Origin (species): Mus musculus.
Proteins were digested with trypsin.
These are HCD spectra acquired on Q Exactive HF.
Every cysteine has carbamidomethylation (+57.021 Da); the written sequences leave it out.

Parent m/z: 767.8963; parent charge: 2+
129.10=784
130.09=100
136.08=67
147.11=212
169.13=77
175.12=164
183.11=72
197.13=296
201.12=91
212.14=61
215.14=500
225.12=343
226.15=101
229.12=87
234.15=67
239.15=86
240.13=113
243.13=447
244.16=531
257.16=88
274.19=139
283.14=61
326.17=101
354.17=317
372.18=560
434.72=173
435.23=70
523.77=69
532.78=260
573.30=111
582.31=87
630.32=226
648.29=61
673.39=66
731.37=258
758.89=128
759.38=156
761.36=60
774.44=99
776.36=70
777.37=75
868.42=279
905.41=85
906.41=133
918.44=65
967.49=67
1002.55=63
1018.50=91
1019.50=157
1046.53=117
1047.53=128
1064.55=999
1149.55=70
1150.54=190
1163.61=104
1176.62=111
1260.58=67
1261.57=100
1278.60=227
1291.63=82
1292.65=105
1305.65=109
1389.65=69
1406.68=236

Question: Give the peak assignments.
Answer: 147.11 is y(1)+ +K, 244.16 is y(2)+ +P, 673.39 is y(6)+, 774.44 is y(7)+ +T, 1002.55 is y(9)+ +DI, 1176.62 is y(11)+ +SS, 1305.65 is y(12)+ +E, 648.29 is b(6)+, 761.36 is b(7)+ +I, 1291.63 is b(12)+, 129.10 is y(1)-H2O+, 130.09 is y(1)-NH3+, 226.15 is y(2)-H2O+, 212.14 is b(2)-H2O+, 372.18 is b(7)-H2O++, 758.89 is p-H2O++, 759.38 is p-NH3++

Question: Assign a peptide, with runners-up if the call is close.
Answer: KTESSDITSLTQPK
Match probability: 0.98
Likely co-fragmented peptide: ELEVPVHTGPNSQK, 2+, precursor 767.90. Ions: 243.13 is b(2)+, 573.30 is y(5)+, 630.32 is y(6)+, 731.37 is y(7)+, 868.42 is y(8)+, 967.49 is y(9)+, 1064.55 is y(10)+, 1292.65 is y(12)+